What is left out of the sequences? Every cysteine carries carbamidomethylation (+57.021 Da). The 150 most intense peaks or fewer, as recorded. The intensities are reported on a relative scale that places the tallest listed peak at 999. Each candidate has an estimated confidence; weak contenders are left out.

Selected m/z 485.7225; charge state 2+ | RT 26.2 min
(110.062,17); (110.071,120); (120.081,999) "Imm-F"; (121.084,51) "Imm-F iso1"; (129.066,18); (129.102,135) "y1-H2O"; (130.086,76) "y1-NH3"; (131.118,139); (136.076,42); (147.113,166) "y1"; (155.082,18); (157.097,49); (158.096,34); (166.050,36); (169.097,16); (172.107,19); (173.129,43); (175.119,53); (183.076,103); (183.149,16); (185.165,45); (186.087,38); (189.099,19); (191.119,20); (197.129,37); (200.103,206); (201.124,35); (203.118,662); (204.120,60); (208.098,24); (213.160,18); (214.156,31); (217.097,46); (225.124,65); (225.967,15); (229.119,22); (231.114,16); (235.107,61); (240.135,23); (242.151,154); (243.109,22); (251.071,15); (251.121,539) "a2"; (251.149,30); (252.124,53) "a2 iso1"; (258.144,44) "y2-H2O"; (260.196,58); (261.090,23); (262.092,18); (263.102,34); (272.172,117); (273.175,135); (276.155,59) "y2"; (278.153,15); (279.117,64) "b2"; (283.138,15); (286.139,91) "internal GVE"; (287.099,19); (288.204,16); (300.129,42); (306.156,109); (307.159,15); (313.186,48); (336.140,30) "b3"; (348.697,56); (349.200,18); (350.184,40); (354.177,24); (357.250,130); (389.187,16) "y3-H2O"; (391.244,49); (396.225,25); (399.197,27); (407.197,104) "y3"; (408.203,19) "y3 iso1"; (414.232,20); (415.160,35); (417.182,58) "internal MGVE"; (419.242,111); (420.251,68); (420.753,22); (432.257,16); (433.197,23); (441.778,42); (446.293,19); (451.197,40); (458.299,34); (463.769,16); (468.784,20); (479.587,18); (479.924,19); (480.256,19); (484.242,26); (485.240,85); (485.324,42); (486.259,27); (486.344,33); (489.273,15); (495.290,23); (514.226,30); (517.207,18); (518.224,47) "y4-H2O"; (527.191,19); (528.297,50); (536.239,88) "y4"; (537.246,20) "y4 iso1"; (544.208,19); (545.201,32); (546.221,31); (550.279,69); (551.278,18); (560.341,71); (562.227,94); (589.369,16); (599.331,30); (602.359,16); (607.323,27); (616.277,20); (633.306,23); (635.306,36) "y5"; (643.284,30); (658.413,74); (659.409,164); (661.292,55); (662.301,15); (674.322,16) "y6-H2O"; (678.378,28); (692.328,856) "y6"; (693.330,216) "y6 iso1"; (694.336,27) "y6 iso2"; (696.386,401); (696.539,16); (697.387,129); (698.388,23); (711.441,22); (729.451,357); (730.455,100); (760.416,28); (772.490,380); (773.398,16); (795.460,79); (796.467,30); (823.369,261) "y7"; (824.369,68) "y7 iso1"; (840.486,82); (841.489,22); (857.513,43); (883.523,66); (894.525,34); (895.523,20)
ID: FMGVEMEK
Probability: 0.99
Modifications: none
Calculated mass: 969.4300 Da
Precursor error: +0.5 ppm
Share of listed intensity explained: 37%
Measured neutral mass: 969.430 Da
Probable second peptide in the scan: FDGGGQVVPAHIMK, 3+, precursor 485.92. Ions: b2 = 263.102 | y2 = 278.153 | y4 = 528.297 | b6 = 562.227 | y5 = 599.331 | b7 = 661.292 | y6 = 696.386 | y7 = 795.460 | y8 = 894.525

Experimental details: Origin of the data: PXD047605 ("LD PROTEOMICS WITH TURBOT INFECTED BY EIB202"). Species: Scophthalmus maximus. Digest: trypsin. These are HCD spectra acquired on Q Exactive HF.